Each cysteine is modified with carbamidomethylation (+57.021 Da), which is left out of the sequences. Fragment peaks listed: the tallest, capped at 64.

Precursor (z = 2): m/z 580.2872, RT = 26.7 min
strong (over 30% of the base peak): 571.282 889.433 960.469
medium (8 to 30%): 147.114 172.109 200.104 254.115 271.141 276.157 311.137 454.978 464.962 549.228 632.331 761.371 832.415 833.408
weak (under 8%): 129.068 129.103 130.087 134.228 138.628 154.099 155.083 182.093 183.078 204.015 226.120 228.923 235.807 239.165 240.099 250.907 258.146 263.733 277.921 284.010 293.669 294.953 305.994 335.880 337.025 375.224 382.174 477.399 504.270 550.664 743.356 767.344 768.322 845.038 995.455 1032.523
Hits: {"QAAGAEQEVEK": "99%"}
Formula: C47H78N14O20; Intensity explained: 73%; Bonds covered: 9 of 10; Protein: Flap endonuclease 1 (FEN1, P39748)
Ions assigned: 129.068 -> internal-AG; 129.103 -> y(1)-H2O; 130.087 -> y(1)-NH3; 147.114 -> y(1); 172.109 -> a(2); 182.093 -> b(2)-H2O; 183.078 -> b(2)-NH3; 200.104 -> b(2); 254.115 -> b(3)-NH3; 258.146 -> y(2)-H2O; 271.141 -> b(3); 276.157 -> y(2); 311.137 -> b(4)-NH3; 375.224 -> y(3); 382.174 -> b(5)-NH3; 504.270 -> y(4); 571.282 -> prec-H2O^2+; 632.331 -> y(5); 743.356 -> y(6)-H2O; 761.371 -> y(6); 767.344 -> b(8)-H2O; 768.322 -> b(8)-NH3; 832.415 -> y(7); 889.433 -> y(8); 960.469 -> y(9); 995.455 -> b(10)-H2O

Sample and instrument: The specimen is from Homo sapiens. Ions fragmented via HCD.